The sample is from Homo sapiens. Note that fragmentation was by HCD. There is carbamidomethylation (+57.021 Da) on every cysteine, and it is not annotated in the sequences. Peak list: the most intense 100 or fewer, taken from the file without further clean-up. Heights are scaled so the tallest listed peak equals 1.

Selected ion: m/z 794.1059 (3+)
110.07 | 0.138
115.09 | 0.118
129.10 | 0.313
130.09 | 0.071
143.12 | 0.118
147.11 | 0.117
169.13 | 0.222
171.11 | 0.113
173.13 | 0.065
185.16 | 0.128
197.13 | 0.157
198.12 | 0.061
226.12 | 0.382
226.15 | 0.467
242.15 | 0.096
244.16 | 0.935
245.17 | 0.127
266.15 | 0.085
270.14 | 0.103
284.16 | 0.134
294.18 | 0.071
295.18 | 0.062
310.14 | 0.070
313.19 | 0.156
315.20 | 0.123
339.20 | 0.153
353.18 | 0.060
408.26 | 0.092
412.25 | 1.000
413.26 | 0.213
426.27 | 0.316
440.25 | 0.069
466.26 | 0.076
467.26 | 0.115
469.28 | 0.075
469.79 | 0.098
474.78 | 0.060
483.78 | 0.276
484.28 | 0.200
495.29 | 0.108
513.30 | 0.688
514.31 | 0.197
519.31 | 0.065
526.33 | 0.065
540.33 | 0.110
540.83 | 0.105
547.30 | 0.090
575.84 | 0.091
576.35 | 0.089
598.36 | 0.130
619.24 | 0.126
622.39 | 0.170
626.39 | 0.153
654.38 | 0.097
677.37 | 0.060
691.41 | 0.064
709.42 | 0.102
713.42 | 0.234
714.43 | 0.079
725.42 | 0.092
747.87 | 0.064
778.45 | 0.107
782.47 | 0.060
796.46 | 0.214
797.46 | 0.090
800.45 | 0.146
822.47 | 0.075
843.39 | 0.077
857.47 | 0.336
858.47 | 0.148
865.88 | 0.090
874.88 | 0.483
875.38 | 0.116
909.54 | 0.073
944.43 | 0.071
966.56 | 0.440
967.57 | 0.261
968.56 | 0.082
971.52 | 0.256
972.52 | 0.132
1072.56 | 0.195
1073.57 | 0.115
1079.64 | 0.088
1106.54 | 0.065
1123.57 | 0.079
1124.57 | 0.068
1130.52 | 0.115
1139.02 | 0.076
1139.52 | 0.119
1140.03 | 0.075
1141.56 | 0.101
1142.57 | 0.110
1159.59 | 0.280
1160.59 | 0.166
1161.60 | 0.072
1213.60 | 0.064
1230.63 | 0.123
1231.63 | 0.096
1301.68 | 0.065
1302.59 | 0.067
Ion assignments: 147.11 [y1+], 244.16 [y2+], 315.20 [y3+], 412.25 [y4+], 513.30 [y5+], 626.39 [y6+], 713.42 [y7+], 800.45 [y8+], 857.47 [y9+], 971.52 [y10+], 1072.56 [y11+], 1159.59 [y12+], 1230.63 [y13+], 1301.68 [y14+], 313.19 [b3+], 426.27 [b4+], 622.39 [b6+], 709.42 [b7+], 796.46 [b8+], 909.54 [b9+], 966.56 [b10+], 483.78 [b10++], 1079.64 [b11+], 540.33 [b11++], 575.84 [b12++], 129.10 [y1-H2O+], 130.09 [y1-NH3+], 226.15 [y2-H2O+], 495.29 [y5-H2O+], 1142.57 [y12-NH3+], 1213.60 [y13-NH3+], 295.18 [b3-H2O+], 408.26 [b4-H2O+], 691.41 [b7-H2O+], 778.45 [b8-H2O+], 474.78 [b10-H2O++], 143.12 [int. LG-CO], 169.13 [int. PV-CO], 171.11 [int. LG], 197.13 [int. PV], 242.15 [int. GLA], 266.15 [int. PAP], 270.14 [int. TPA], 284.16 [int. PVS], 245.17 [y2+ isotope], 413.26 [y4+ isotope], 484.28 [b10++ isotope], 514.31 [y5+ isotope], 540.83 [b11++ isotope], 576.35 [b12++ isotope], 714.43 [y7+ isotope], 797.46 [b8+ isotope], 858.47 [y9+ isotope], 967.57 [b10+ isotope], 968.56 [b10+ 2nd isotope], 972.52 [y10+ isotope], 1073.57 [y11+ isotope], 1160.59 [y12+ isotope], 1161.60 [y12+ 2nd isotope], 1231.63 [y13+ isotope]
Interpretation: SPKLPVSSLGLAASTNGSSITPAPK
Reliability: 0.99
Modified residues: none
Precursor error: -2.1 ppm
Share of listed intensity explained: 73%
Protein: AT-rich interactive domain-containing protein 3A (ARID3A, Q99856)
Taxon: Homo sapiens
Order taken from the database: S1-K3, P5-V6